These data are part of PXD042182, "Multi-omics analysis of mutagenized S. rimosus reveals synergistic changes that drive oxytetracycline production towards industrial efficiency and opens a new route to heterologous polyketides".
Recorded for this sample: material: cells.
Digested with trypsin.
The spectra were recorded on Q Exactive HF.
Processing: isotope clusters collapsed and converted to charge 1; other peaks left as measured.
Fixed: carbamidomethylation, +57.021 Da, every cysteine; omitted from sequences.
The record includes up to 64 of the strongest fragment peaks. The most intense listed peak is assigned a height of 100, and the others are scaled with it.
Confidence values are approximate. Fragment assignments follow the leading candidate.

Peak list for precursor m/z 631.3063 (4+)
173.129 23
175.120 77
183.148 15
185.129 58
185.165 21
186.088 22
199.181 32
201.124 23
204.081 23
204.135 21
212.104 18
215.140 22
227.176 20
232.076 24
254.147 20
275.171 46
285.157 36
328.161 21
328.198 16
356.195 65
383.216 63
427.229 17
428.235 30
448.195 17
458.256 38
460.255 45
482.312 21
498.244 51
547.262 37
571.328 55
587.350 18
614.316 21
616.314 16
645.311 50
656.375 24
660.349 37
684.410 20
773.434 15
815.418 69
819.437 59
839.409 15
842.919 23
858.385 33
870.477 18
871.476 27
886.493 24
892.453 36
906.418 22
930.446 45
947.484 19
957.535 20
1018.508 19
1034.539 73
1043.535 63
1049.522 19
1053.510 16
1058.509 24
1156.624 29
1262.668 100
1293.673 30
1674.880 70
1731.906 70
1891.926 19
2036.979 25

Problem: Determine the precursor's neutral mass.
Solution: The neutral mass is 2521.196 Da, from (m/z − 1.00728) × 4.

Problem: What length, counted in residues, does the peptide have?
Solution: 24 residues long.

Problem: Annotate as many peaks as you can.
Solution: 175.120 -> y1 +R | 383.216 -> y3 +AH | 498.244 -> y4 +D | 645.311 -> y5 +F | 815.418 -> y7 +GL | 930.446 -> y8 +N[Deamidated] | 1043.535 -> y9 +I | 1156.624 -> y10 +L | 1293.673 -> y11 +H | 1674.880 -> y15 | 1731.906 -> y16 +G | 1891.926 -> y17 +C | 185.129 -> b2 +LA | 212.104 -> GPG internal | 285.157 -> GNL internal

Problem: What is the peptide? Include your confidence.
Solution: LAACAGSCGPGNLHLIN[Deamidated]GLFDAHR, 0.99

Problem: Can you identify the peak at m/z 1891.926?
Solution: The signal at m/z 1891.926 is annotated y17: the last 17 residues (CGPGNLHLINGLFDAHR), charge 1+.

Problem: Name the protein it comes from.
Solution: Pyruvate dehydrogenase (Ubiquinone) (poxB, A0ABY3YVT6), residues 68 to 91.

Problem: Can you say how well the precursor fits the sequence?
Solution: The deviation from the calculated m/z of 631.3061 is +0.3 ppm.

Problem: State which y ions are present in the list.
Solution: y1, y3, y4, y5, y7, y8, y9, y10, y11, y15, y16 and y17.